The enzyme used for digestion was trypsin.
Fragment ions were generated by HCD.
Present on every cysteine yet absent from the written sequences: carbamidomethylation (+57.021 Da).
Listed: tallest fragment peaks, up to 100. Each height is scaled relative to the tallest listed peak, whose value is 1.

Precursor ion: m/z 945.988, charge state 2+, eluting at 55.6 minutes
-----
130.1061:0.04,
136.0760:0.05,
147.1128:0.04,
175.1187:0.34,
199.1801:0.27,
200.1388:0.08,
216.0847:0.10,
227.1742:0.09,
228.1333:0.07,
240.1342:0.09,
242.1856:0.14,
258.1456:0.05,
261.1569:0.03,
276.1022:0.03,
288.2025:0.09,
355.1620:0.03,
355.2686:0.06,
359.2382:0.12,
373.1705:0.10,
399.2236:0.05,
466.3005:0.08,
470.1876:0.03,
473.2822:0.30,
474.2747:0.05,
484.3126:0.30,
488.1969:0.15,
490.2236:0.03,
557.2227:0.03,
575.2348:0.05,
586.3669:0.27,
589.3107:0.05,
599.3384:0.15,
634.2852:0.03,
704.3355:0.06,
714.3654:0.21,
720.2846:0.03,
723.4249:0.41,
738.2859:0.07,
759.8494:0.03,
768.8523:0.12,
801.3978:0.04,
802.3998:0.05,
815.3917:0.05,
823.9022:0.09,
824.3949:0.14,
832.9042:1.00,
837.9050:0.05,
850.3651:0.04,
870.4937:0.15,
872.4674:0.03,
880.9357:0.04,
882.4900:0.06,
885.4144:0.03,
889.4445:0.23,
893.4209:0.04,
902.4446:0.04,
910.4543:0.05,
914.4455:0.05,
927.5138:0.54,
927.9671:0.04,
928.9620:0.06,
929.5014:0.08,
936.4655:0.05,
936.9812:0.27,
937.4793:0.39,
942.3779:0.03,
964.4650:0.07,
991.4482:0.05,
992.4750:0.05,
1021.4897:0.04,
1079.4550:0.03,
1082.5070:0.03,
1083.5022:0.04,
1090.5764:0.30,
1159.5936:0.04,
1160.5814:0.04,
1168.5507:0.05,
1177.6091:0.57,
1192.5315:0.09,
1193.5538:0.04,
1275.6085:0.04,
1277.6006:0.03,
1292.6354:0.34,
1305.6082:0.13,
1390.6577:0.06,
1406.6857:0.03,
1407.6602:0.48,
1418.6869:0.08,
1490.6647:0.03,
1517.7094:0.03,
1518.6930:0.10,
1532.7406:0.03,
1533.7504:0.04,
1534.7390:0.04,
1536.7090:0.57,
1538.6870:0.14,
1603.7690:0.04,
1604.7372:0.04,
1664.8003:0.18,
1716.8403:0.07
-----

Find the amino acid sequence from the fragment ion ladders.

The 2+ precursor at m/z 945.988 corresponds to a neutral mass of 1889.961 Da.

y ions in order from the C-terminus, measured from water plus a proton (19.018):
y1 175.1187: +156.1009 = R
y2 288.2025: +113.0838 = L/I
y3 359.2382: +71.0357 = A
y4 473.2822: +114.0440 = N
y5 586.3669: +113.0847 = L/I
y6 723.4249: +137.0580 = H
y7 870.4937: +147.0688 = F
y8 927.5138: +57.0201 = G
y9 1090.5764: +163.0626 = Y
y10 1177.6091: +87.0327 = S
y11 1292.6354: +115.0263 = D
y12 1407.6602: +115.0248 = D
y13 1536.7090: +129.0488 = E
y14 1664.8003: +128.0913 = K
Between the last y ion and the whole peptide (MH+): 226.17 = a gap consistent with L/I + L/I

The b series goes from the N-terminus, and its starting value is a proton (1.007):
b2 227.1742: +226.1669 = a gap consistent with L/I + L/I
b3 355.2686: +128.0944 = K
b4 484.3126: +129.0440 = E
b5 599.3384: +115.0258 = D
b6 714.3654: +115.0270 = D
b7 801.3978: +87.0324 = S
b8 964.4650: +163.0672 = Y
b9 1021.4897: +57.0247 = G
b10 1168.5507: +147.0610 = F
b11 1305.6082: +137.0575 = H
b12 1418.6869: +113.0787 = L/I
b13 1532.7406: +114.0537 = N
b14 1603.7690: +71.0284 = A
Gap between the last b ion and the whole peptide (MH+, less water): 269.19 = a gap consistent with L/I + R

These singly charged ions give only part of the sequence: [226.1669]KEDDSYGFHLNALR. Any L could be I.

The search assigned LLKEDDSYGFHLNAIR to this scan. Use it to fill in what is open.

LL accounts for the 226.1669 gap (calc. 226.168).
Peptide mass: 1889.964 Da (calculated).

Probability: 99%
What each peak is:
Y immonium 136.0760
y(1)+ 175.1187
a(2)+ 199.1801
internal-LN-CO 200.1388
b(2)+ 227.1742
internal-LN 228.1333
internal-KE-H2O 240.1342
internal-LK 242.1856
internal-KE 258.1456
y(2)+ 288.2025
internal-KED-H2O 355.1620
b(3)+ 355.2686
y(3)+ 359.2382
internal-KED 373.1705
b(4)-H2O+ 466.3005
y(4)+ 473.2822
b(4)+ 484.3126
internal-KEDD 488.1969
y(5)+ 586.3669
y(10)++ 589.3107
b(5)+ 599.3384
y(12)++ 704.3355
b(6)+ 714.3654
y(6)+ 723.4249
y(13)-H2O++ 759.8494
y(13)++ 768.8523
b(7)+ 801.3978
y(14)-H2O++ 823.9022
y(14)-NH3++ 824.3949
y(14)++ 832.9042
y(7)+ 870.4937
y(15)-NH3++ 880.9357
y(15)++ 889.4445
y(8)+ 927.5138
a(8)+ 936.4655
prec-H2O++ 936.9812
prec-NH3++ 937.4793
b(8)+ 964.4650
b(9)+ 1021.4897
y(9)+ 1090.5764
y(10)-H2O+ 1159.5936
y(10)-NH3+ 1160.5814
b(10)+ 1168.5507
y(10)+ 1177.6091
y(11)-NH3+ 1275.6085
y(11)+ 1292.6354
b(11)+ 1305.6082
y(12)+ 1407.6602
b(12)+ 1418.6869
y(13)-H2O+ 1518.6930
b(13)+ 1532.7406
b(13)+ M+1 1533.7504
y(13)+ 1536.7090
b(14)+ 1603.7690
y(14)+ 1664.8003